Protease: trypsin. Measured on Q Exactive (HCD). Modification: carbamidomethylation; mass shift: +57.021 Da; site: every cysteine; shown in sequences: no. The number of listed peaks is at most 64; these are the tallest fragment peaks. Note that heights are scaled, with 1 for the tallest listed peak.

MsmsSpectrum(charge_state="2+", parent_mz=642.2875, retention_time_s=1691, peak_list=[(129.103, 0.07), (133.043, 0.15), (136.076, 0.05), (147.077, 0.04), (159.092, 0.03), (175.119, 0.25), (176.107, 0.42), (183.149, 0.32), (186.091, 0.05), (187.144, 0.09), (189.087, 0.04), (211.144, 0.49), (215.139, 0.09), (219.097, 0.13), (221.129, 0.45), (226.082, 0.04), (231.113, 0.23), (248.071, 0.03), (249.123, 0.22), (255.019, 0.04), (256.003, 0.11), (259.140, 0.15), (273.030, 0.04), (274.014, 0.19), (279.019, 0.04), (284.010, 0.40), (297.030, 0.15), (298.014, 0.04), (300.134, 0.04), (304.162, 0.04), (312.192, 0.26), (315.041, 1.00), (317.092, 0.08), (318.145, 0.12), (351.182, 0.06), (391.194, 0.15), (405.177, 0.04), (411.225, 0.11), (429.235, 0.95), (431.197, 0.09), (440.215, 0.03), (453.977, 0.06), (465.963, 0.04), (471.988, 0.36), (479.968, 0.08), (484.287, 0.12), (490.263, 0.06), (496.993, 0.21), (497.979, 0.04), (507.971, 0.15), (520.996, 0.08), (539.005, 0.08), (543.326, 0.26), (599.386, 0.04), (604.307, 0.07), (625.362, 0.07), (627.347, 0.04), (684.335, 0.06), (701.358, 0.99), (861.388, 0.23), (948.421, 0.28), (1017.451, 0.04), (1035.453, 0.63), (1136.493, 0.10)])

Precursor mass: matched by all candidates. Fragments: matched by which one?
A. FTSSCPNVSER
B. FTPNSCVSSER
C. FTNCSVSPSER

Candidate A: FTSSCPNVSER. b and y ions that find a matching peak: 13 for A, 6 for B and 6 for C.

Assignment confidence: 0.99
Fragment annotation: imm(C(cam)) 133.043, y1 175.119, a2 221.129, b2-H2O 231.113, b2 249.123, y2 304.162, b3-H2O 318.145, y6^2+ 351.182, y3 391.194, b4-H2O 405.177, y7^2+ 431.197, y4 490.263, y5 604.307, y6-NH3 684.335, y6 701.358, y7 861.388, y8 948.421, y9-H2O 1017.451, y9 1035.453, y10 1136.493